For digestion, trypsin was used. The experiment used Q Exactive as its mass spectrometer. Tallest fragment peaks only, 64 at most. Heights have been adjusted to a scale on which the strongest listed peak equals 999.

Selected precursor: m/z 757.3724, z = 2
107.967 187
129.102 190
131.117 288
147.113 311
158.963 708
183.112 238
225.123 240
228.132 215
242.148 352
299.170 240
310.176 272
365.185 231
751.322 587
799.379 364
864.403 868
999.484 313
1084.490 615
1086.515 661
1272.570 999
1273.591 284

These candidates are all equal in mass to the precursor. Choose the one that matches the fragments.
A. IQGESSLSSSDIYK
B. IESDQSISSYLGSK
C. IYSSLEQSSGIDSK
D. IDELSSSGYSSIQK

It's A: IQGESSLSSSDIYK.

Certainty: 99%
Peak labels:
mz,ion
129.102,y1-H2O
147.113,y1
225.123,b2-NH3
242.148,b2
299.170,b3
310.176,y2
799.379,y7
999.484,y9
1086.515,y10
1272.570,y12